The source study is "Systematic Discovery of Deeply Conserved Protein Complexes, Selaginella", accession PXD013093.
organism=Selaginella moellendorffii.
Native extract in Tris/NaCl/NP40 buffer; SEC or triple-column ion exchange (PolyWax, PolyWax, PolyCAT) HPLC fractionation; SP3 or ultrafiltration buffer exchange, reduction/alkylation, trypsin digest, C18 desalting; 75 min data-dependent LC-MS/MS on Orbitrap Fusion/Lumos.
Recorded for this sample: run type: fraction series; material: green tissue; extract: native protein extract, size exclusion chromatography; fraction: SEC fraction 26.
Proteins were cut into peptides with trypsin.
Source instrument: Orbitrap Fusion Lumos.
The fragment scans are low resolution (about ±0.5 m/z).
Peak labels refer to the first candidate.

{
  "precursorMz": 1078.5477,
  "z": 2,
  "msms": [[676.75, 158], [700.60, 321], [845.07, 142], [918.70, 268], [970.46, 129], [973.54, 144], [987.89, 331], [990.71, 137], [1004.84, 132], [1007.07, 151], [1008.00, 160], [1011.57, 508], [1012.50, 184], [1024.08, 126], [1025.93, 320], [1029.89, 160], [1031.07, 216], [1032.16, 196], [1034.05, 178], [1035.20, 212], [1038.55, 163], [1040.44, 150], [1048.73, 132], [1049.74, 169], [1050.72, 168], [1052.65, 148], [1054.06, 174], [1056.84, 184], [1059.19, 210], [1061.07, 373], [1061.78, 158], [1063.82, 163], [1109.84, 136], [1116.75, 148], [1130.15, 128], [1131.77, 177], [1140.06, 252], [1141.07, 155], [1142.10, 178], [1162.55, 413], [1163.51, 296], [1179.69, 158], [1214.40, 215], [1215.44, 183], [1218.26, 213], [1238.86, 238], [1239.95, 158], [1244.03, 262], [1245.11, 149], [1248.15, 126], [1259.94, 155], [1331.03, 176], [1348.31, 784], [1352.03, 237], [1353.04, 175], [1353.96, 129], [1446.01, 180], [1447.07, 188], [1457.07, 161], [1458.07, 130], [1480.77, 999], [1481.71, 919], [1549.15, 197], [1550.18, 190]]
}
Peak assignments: none
Hits: none found